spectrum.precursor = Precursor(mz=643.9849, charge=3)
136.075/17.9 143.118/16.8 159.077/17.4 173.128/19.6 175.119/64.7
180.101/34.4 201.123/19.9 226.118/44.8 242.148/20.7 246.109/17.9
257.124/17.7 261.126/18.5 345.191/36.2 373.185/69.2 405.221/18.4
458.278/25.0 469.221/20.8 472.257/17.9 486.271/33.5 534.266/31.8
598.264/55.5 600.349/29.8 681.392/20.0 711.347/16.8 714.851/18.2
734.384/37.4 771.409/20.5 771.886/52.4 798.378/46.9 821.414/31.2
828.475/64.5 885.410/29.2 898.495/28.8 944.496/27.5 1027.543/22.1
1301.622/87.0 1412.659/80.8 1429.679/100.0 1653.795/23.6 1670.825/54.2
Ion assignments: y1 175.12 | y3 469.22 | y4 598.26 | y5 711.35 | y6 798.38 | y7 885.41 | b2 261.13 | y3-CH4SO 405.22 | y4-CH4SO 534.27 | y6-CH4SO 734.38 | y7-CH4SO 821.41 | int. ALG 242.15
Rank 1: LM[Oxidation]KAQALGDTSSLEFM[Oxidation]R
ID confidence: 0.99
Competing matches: none found
Calculated mass: 1928.9336 Da
Precursor error: -0.4 ppm
Share of listed intensity explained: 28%
Bonds covered: 7 of 16
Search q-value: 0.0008
Precursor neutral mass: 1928.933 Da
Order not shown by the fragments: L1-M2, K3-T10, F15-M16

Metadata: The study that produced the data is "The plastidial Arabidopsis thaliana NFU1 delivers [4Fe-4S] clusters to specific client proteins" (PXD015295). The sample comes from Arabidopsis thaliana. Recorded for this sample: material: seedlings; time: 14 days; extract: anti-GFP co-immunoprecipitate. Enzyme used for proteolysis: trypsin. The measurements were made on Q Exactive. Fragment peaks have been charge-reduced to 1+ wherever their charge could be determined.